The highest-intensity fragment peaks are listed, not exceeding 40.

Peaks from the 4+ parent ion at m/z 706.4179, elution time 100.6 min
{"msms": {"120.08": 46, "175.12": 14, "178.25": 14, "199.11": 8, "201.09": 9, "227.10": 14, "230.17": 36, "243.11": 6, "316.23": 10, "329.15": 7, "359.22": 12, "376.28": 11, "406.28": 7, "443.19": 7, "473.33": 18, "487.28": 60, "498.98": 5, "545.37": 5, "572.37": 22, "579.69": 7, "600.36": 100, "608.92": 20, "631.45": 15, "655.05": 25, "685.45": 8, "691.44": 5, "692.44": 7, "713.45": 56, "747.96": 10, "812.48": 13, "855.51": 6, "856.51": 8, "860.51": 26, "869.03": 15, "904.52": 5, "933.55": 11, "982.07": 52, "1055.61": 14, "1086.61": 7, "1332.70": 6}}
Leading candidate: [TMT6plex]-EQLIFPEIEYDK[TMT6plex]IDK[TMT6plex]VR (confident)
Mods: a TMT 6/10/11-plex tag on the N-terminus, a TMT 6/10/11-plex tag on K12 and a TMT 6/10/11-plex tag on K15 | Molecular formula: C122[13C]12H215N26[15N]3O36 | Precursor mass error: +8.0 ppm | Bond coverage: 12 of 16 | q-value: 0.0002 | From protein: Large ribosomal subunit protein uL5 (rplE, B8G1X8) | Protein positions: 134-150 | Precursor neutral mass: 2821.642 Da | Residues the ladder does not order: Y10-D11, K12-D14, K15-V16
Labelled peaks:
120.08,imm. F
175.12,y1
199.11,internal PE-CO
227.10,internal PE
230.17,cleaved tag
316.23,y3 2+
359.22,b1
406.28,y6 3+
487.28,b2
498.98,y8 3+
572.37,a3
579.69,y10 3+
600.36,b3
608.92,y6 2+
631.45,y3
655.05,y12 3+
685.45,a4
713.45,b4
747.96,y8 2+
812.48,y9 2+
860.51,b5
869.03,y10 2+
933.55,y11 2+
982.07,y12 2+
1055.61,y13 2+
1086.61,b7

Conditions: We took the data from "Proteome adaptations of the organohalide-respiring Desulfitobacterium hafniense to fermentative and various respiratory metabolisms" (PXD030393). The sample derives from Desulfitobacterium hafniense DCB-2. Digestion was done with trypsin. Fragmentation: HCD; instrument: Orbitrap Fusion Lumos.